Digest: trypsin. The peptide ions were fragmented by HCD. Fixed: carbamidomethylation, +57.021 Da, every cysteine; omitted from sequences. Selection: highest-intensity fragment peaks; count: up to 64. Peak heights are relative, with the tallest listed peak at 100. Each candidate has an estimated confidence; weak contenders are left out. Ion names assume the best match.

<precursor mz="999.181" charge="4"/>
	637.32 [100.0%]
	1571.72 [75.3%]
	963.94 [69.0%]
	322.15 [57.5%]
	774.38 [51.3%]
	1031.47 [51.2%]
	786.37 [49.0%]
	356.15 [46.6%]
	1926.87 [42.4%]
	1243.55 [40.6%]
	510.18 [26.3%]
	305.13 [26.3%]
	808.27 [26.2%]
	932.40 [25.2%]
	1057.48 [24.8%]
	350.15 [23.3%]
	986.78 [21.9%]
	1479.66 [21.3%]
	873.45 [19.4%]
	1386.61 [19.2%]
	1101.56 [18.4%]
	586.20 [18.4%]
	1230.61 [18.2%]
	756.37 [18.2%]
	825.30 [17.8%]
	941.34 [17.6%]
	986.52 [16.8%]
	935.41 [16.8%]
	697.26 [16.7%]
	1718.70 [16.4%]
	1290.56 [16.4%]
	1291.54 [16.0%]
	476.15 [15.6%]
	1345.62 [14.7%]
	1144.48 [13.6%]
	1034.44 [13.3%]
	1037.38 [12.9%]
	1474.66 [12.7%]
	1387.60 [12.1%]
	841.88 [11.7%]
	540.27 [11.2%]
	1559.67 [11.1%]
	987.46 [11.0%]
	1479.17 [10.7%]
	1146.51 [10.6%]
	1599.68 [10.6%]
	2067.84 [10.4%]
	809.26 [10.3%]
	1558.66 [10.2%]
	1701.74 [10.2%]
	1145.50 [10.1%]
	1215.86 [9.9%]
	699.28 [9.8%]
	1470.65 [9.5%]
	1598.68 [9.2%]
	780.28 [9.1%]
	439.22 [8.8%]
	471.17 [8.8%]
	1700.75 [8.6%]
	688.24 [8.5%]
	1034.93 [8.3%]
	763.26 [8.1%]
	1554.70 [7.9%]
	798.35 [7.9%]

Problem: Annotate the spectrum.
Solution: 439.22: y3+, 540.27: y4+, 637.32: y5+, 774.38: y6+, 873.45: y7+, 986.52: y8+, 1101.56: y9+, 1230.61: y10+, 1345.62: y11+, 1474.66: y12+, 1571.72: y13+, 786.37: y13++, 1700.75: y14+, 1926.87: y16+, 963.94: y16++, 1479.17: y24++, 350.15: b2+, 510.18: b3+, 825.30: b6+, 1037.38: b8+, 2067.84: b16+, 1034.44: b16++, 756.37: y6-H2O+, 1554.70: y13-NH3+, 841.88: y14-H2O++, 1470.65: y24-NH3++, 808.27: b6-NH3+, 1718.70: b28-H2O++, 322.15: a2+, 356.15: int(PEE), 471.17: int(EPED), 476.15: int(CSNN), 586.20: int(PEDED), 697.26: int(PEEPED), 699.28: int(PEDEDL), 1479.66: y24++ iso1, 1701.74: y14+ iso1

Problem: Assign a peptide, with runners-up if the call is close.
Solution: WYCSNNPDPQFRNCEVPEEPEDEDLVHPTYEK (99%)

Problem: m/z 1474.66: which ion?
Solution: m/z 1474.66 is y12+: the last 12 residues (EDEDLVHPTYEK), charge 1+.

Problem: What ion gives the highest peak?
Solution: The annotation at m/z 637.32 is y5+, which stands for the last 5 residues (PTYEK), charge 1+.

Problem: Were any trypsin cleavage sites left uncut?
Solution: 1 found, after R12.